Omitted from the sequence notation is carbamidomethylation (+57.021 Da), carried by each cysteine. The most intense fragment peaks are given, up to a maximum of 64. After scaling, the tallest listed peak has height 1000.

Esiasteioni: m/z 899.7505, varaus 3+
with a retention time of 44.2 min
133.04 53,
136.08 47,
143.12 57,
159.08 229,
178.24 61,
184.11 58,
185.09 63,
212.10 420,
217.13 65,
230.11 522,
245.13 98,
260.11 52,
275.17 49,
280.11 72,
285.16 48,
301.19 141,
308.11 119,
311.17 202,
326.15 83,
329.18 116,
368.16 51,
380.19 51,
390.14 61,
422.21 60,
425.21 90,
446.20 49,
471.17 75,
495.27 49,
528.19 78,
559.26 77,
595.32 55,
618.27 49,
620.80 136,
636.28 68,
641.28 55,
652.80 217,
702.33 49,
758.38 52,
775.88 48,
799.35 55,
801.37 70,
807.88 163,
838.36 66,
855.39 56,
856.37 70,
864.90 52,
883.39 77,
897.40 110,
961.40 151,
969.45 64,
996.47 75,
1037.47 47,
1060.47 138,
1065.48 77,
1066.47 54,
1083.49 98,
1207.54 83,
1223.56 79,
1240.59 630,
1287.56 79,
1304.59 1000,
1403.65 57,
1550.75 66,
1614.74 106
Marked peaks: 275.17 y3 | 422.21 y4 | 559.26 y5 | 801.37 y7 | 961.40 y8 | 1060.47 y9 | 1207.54 y10 | 1304.59 y11 | 652.80 y11++ | 1403.65 y12 | 702.33 y12++ | 1614.74 y14 | 807.88 y14++ | 864.90 y15++ | 159.08 b2 | 230.11 b3 | 329.18 b4 | 636.28 b6 | 799.35 b7 | 856.37 b8 | 969.45 b9 | 1083.49 b10 | 495.27 y5-CH4SO | 897.40 y8-CH4SO | 996.47 y9-CH4SO | 1240.59 y11-CH4SO | 1287.56 y11-NH3 | 620.80 y11-CH4SO++ | 1550.75 y14-CH4SO | 775.88 y14-CH4SO++ | 212.10 b3-H2O | 311.17 b4-H2O | 618.27 b6-H2O | 838.36 b8-H2O | 1065.48 b10-H2O | 1066.47 b10-NH3 | 301.19 a4 | 217.13 int PF-CO | 245.13 int PF | 260.11 int VC | 280.11 int CF-CO | 285.16 int GIN | 308.11 int CF | 326.15 int NPN | 368.16 int FYG | 425.21 int NPNV | 471.17 int CFY | 528.19 int CFYG | 133.04 imm. C(cam) | 136.08 imm. Y
Rank 1: TGAVCFYGINPNVPFVCNQHM(ox)AGK 99%
Formula: C118H177N33O34S3; Calculated mass: 2696.2298 Da; Explained intensity: 89%; Bond coverage: 17 of 23; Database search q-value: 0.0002; Order not shown by the fragments: T1-G2, C5-F6, P11-N12, N18-Q19, A22-K24

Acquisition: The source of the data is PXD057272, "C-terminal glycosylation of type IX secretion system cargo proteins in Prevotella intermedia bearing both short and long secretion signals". The sample was sourced from Prevotella intermedia ATCC 25611 = DSM 20706. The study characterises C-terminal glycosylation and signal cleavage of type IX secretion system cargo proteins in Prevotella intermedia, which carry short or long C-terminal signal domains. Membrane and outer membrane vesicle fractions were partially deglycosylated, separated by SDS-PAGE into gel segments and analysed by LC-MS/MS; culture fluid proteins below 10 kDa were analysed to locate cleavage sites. Conditions of this sample: strain: ATCC 25611; medium: brain-heart infusion and tryptic soy broth with hemin, vitamin K and cysteine; time: 24 h growth. Protease used: trypsin. Acquisition details: instrument Orbitrap Fusion Lumos, fragmentation HCD.